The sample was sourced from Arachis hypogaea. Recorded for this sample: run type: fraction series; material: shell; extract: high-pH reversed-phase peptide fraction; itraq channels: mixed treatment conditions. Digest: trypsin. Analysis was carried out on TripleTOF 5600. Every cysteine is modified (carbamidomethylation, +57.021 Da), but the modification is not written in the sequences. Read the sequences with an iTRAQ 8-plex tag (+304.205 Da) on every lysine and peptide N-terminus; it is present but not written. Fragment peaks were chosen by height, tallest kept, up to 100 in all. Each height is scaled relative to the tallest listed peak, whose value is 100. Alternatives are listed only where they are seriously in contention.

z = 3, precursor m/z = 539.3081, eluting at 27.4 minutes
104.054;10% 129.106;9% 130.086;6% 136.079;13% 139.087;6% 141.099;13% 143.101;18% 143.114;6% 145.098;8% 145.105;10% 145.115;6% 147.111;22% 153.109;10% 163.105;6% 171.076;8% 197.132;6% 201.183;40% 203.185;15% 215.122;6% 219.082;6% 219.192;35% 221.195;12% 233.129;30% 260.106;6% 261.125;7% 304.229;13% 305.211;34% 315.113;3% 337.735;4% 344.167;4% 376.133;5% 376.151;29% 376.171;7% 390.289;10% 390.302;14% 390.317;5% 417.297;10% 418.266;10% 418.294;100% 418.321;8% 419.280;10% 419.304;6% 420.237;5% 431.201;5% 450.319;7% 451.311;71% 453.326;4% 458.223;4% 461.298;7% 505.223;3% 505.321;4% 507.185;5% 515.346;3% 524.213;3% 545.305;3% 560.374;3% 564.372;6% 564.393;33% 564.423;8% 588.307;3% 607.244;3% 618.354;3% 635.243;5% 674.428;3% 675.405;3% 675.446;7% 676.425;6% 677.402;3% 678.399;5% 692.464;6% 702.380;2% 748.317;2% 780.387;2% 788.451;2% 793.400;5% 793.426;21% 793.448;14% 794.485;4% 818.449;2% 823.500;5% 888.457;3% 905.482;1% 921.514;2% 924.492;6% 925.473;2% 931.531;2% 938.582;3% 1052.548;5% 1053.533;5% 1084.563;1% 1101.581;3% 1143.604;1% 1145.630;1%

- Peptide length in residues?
  8 amino acid residues.

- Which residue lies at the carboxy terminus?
  The residue is lysine (K).

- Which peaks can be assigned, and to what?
  451.311 [y1 +K], 564.393 [y2 +I], 692.464 [y3 +Q], 823.500 [y4 +M], 1101.581 [y6 +YD], 418.294 [b1 +I], 515.346 [b2 +P], 793.448 [b4 +YD], 924.492 [b5 +M], 1052.548 [b6 +Q], 675.446 [y3-NH3], 921.514 [y5-NH3], 1084.563 [y6-NH3], 390.302 [a1], 376.151 [PYD internal], 507.185 [PYDM internal], 635.243 [PYDMQ internal], 104.054 [Imm-M], 305.211 [tag ion]

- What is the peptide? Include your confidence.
  IPYDMQIK [near certain]